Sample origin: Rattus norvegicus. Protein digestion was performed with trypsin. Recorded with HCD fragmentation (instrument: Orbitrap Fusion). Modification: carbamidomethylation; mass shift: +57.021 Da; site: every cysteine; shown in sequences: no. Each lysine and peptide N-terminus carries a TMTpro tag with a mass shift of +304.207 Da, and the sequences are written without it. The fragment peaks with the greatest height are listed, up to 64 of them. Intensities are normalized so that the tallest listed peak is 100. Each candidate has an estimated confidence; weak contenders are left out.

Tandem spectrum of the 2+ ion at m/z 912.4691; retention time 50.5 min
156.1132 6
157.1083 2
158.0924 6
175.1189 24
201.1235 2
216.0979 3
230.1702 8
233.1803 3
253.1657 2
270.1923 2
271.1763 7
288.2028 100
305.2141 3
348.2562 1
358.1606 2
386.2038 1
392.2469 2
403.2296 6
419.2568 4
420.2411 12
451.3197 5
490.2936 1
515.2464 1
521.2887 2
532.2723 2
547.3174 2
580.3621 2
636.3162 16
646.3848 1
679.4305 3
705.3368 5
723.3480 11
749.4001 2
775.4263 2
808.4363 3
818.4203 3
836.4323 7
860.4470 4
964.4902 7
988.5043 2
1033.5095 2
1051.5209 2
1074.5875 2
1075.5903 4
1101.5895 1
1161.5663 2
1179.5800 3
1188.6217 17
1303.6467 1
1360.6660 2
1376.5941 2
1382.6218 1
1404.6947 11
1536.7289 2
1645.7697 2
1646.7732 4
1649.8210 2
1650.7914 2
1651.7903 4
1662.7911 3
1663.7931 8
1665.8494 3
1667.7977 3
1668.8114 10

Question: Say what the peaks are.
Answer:
m/z 175.1189: y1 +R
m/z 288.2028: y2 +I
m/z 403.2296: y3 +D
m/z 532.2723: y4 +E
m/z 860.4470: y7 +SQI
m/z 988.5043: y8 +Q
m/z 1101.5895: y9 +L
m/z 1188.6217: y10 +S
m/z 1303.6467: y11 +D
m/z 1404.6947: y12 +T
m/z 420.2411: b1 +D
m/z 521.2887: b2 +T
m/z 636.3162: b3 +D
m/z 723.3480: b4 +S
m/z 836.4323: b5 +L
m/z 964.4902: b6 +Q
m/z 1051.5209: b7 +S
m/z 1179.5800: b8 +Q
m/z 1536.7289: b11 +IED
m/z 1649.8210: b12 +I
m/z 157.1083: y1-H2O
m/z 158.0924: y1-NH3
m/z 270.1923: y2-H2O
m/z 271.1763: y2-NH3
m/z 386.2038: y3-NH3
m/z 515.2464: y4-NH3
m/z 705.3368: b4-H2O
m/z 818.4203: b5-H2O
m/z 1033.5095: b7-H2O
m/z 1161.5663: b8-H2O
m/z 392.2469: a1
m/z 808.4363: a5
m/z 201.1235: int(SL)
m/z 216.0979: int(QS)
m/z 358.1606: int(IED)
m/z 305.2141: cleaved tag

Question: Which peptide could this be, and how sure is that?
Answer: DTDSLQSQIEDIR (confidence 99%)

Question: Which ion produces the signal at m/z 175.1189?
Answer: That peak, m/z 175.1189, is y1: the last residue (R), charge 1+.

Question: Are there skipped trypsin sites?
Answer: No.

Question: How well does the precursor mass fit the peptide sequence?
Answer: By calculation the m/z is 912.4689, which means an error of +0.2 ppm.